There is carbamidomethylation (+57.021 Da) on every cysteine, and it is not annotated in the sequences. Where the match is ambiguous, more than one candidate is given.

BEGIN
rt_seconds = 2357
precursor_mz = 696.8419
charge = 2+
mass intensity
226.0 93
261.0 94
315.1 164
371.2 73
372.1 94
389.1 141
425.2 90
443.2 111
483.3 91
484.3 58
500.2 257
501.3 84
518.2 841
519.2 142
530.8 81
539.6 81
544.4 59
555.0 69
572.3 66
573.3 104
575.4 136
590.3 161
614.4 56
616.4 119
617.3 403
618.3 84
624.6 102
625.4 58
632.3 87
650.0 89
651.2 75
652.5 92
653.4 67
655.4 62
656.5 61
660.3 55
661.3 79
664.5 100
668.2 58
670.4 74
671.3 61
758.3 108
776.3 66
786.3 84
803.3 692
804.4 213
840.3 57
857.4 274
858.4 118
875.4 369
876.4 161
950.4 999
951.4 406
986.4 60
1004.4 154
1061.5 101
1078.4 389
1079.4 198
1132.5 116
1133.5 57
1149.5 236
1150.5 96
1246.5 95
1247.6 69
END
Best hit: GSVAQFDAVEQNK
Reliability: confident
Chemical formula: C59H93N17O22
Monoisotopic mass: 1391.6681 Da
Explained intensity: 83%
Source protein: ABC transporter (TCDM_08166, V5D8T8)
Organism: Trypanosoma cruzi
Stretches of unproven order: G1-V3, D7-A8
Annotation:
* 950.4 = y8
* 518.2 = y4
* 803.3 = y7
* 951.4 = y8 iso1
* 617.3 = y5
* 1078.4 = y9
* 875.4 = b9
* 857.4 = b9-H2O
* 500.2 = y4-H2O
* 1149.5 = y10
* 804.4 = y7 iso1
* 1079.4 = y9 iso1
* 315.1 = b4
* 590.3 = b6
* 876.4 = b9 iso1
* 1004.4 = b10
* 519.2 = y4 iso1
* 389.1 = y3
* 575.4 = y10 2+
* 858.4 = b9-H2O iso1
* 1132.5 = b11
* 443.2 = b5
* 758.3 = b8-H2O
* 573.3 = b6-NH3
* 1150.5 = y10 iso1
* 1246.5 = b12
* 261.0 = y2
* 372.1 = y3-NH3
* 226.0 = b3-H2O
* 425.2 = b5-H2O
* 501.3 = y4-H2O iso1
* 618.3 = y5 iso1
* 786.3 = y7-NH3
* 539.6 = y9 2+
* 670.4 = y6-H2O
* 371.2 = y3-H2O
* 1247.6 = b12 iso1
* 572.3 = b6-H2O
* 776.3 = b8
* 986.4 = b10-H2O
* 1133.5 = b11 iso1

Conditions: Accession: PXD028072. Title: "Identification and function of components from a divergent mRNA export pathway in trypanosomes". Sample origin: Trypanosoma cruzi Dm28c. The sample: strain: Dm28c; genotype: wild type. The digesting enzyme was trypsin. Instrument | LTQ Orbitrap XL ETD. Fragment m/z values are accurate only to about 0.5.